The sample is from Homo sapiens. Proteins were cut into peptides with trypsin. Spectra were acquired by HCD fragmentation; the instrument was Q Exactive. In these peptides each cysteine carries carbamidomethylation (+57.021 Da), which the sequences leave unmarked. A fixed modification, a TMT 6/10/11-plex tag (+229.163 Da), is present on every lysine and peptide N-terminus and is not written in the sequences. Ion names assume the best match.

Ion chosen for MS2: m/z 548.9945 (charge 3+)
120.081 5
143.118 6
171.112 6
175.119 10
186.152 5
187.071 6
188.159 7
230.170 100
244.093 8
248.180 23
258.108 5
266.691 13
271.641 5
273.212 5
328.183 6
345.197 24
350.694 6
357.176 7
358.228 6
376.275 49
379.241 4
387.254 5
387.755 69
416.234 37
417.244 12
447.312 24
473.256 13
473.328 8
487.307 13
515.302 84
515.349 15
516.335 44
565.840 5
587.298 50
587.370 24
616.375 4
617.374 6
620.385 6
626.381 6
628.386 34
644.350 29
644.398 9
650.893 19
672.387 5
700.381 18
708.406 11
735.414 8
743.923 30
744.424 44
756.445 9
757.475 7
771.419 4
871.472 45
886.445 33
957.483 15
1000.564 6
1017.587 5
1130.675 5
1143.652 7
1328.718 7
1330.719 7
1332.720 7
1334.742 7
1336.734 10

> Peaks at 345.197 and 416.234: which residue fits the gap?
The spacing comes out at 71.037. That corresponds to alanine (A), residue mass 71.037.

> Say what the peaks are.
143.118: internal-AV-CO; 171.112: internal-AV; 230.170: tag ion; 244.093: internal-QD; 266.691: y2^2; 345.197: b1; 357.176: internal-IQD; 376.275: y1; 379.241: y4-NH3^2; 387.755: y4^2; 416.234: b2; 487.307: a3; 515.302: b3; 515.349: y2-NH3; 565.840: y7^2; 628.386: b4; 644.398: y3-NH3; 650.893: y9^2; 756.445: b5; 757.475: y4-NH3; 871.472: b6; 1000.564: y6-NH3; 1017.587: y6; 1130.675: y7

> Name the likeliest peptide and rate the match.
DAVIQDLERK [almost certain, 99%]

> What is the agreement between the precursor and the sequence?
m/z (calc) = 548.9943; error = +0.3 ppm.

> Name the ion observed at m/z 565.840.
m/z 565.840 = y7^2; the last 7 residues (IQDLERK), charge 2+.